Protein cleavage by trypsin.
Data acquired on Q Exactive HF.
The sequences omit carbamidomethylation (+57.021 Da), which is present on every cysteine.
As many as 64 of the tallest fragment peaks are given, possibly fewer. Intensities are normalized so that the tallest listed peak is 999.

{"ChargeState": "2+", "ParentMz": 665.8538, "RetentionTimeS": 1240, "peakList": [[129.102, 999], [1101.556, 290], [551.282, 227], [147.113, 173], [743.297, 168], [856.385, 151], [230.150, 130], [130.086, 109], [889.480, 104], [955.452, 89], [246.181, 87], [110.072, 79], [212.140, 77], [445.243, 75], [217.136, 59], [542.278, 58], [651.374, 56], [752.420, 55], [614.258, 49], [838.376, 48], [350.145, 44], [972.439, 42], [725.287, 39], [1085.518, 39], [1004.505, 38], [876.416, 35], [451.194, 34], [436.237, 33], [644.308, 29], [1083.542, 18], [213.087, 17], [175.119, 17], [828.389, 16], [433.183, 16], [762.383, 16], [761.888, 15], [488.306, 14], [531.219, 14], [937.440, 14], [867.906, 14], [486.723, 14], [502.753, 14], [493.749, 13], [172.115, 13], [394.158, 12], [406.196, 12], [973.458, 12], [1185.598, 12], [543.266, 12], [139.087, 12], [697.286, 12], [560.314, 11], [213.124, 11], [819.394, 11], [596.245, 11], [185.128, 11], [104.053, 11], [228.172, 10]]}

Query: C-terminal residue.
The residue is lysine (K).

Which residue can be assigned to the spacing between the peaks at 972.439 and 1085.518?
Delta = 113.079; match: leucine or isoleucine (L/I) (residue mass 113.084).

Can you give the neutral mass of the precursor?
Using (m/z − 1.00728) × 2, the mass is 1329.693 Da.

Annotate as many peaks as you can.
110.07 (imm H); 129.10 (y_1-H2O+); 130.09 (y_1-NH3+); 147.11 (y_1+); 212.14 (b_2-H2O+); 213.09 (internal-PD); 213.12 (b_2-NH3+); 228.17 (y_2-H2O+); 230.15 (b_2+); 246.18 (y_2+); 350.15 (internal-PDH); 394.16 (internal-TYE); 406.20 (internal-YEI); 436.24 (y_7-H2O++); 445.24 (y_7++); 451.19 (internal-PDHT); 486.72 (b_8++); 488.31 (y_4+); 493.75 (y_8-H2O++); 502.75 (y_8++); 531.22 (internal-HTYE); 542.28 (y_9-H2O++); 543.27 (b_9++); 551.28 (y_9++); 614.26 (internal-PDHTY); 651.37 (y_5+); 743.30 (internal-PDHTYE); 752.42 (y_6+); 889.48 (y_7+); 972.44 (b_8+); 1004.51 (y_8+); 1083.54 (y_9-H2O+); 1085.52 (b_9+); 1101.56 (y_9+)

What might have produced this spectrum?
TKPDHTYEIVK
Certainty: 99%

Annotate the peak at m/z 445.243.
Peak m/z 445.243 -> y_7++: the last 7 residues (HTYEIVK), charge 2+.

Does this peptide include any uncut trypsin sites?
No site was missed.

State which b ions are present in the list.
b2, b8 and b9.